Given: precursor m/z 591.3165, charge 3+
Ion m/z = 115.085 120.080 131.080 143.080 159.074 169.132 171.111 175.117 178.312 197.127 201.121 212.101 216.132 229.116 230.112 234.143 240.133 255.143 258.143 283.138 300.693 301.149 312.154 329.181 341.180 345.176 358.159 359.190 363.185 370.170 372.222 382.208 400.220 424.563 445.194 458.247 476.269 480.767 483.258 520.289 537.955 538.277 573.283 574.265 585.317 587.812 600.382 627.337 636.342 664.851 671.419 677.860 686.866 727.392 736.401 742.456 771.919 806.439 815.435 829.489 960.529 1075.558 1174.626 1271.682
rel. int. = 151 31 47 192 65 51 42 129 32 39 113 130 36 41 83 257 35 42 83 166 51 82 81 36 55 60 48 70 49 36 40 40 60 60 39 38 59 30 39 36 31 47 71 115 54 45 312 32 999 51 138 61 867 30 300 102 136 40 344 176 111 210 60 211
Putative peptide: AASAVTPVDMSAAPSLRK (confidence 0.99)
Calculated monoisotopic mass: 1770.9298 Da | Precursor mass error: -1.2 ppm | Matched intensity: 82% | Cleavages seen: 12 of 17 | Observed mass: 1770.928 Da | Residues whose order the peaks leave open: P14-K18
Fragment annotation:
a2 115.085
internal AS-CO 131.080
b2 143.080
internal AS 159.074
internal PV-CO 169.132
internal AV 171.111
internal PV 197.127
internal VT 201.121
b3-H2O 212.101
b3 230.112
internal AAP 240.133
internal SAV 258.143
b4-H2O 283.138
y5(2+) 300.693
b4 301.149
internal PVD 312.154
internal ASAV 329.181
internal SAVT 359.190
a5 372.222
b5-H2O 382.208
b5 400.220
y9(2+) 480.767
b6-H2O 483.258
y10(2+) 538.277
prec-H2O(3+) 585.317
y11(2+) 587.812
y5 600.382
y12-H2O(2+) 627.337
y12(2+) 636.342
y6 671.419
y13-H2O(2+) 677.860
y13(2+) 686.866
y14-H2O(2+) 727.392
y14(2+) 736.401
y7 742.456
y15(2+) 771.919
y16-H2O(2+) 806.439
y16(2+) 815.435
y8 829.489
y9 960.529
y10 1075.558
y11 1174.626
y12 1271.682

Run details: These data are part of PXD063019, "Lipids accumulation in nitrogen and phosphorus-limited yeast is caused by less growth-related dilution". Species in the dataset: Yarrowia lipolytica and Rhodotorula toruloides. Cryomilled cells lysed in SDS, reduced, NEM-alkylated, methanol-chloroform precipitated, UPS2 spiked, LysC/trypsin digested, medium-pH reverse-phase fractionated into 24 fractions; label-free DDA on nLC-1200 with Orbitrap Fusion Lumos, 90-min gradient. Sample conditions: strain: IFO0880; material: cells; method: label-free data-dependent acquisition, Orbitrap Fusion Lumos. Protein cleavage by trypsin. The fragmentation method was HCD.